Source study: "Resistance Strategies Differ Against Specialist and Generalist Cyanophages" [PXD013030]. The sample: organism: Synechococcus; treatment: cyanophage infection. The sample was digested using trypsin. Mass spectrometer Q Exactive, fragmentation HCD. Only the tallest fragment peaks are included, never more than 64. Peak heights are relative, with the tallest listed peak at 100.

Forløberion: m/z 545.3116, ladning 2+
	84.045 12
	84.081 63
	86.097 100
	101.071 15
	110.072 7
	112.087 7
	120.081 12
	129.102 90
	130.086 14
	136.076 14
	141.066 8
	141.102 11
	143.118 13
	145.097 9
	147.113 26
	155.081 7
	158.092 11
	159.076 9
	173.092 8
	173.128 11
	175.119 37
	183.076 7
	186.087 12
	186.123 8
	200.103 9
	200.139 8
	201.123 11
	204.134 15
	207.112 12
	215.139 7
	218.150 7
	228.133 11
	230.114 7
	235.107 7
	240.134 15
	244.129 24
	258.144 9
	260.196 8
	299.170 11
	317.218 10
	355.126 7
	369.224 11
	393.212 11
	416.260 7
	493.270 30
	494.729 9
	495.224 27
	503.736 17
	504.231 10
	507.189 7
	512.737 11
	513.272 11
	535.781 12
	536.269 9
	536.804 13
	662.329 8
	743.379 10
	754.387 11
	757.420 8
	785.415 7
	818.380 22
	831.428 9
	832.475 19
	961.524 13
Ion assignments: 84.045 [Imm-E-H2O], 84.081 [Imm-K-NH3], 86.097 [Imm-L/I], 101.071 [Imm-Q], 129.102 [y1-H2O], 130.086 [y1-NH3], 147.113 [y1], 240.134 [b2-H2O], 258.144 [b2], 260.196 [y2], 832.475 [y7], 961.524 [y8]
Candidate: KETLETQIK (prob. 98%)
PTMs: none; Theoretical neutral mass: 1088.6077 Da; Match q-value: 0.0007; Neutral mass: 1088.609 Da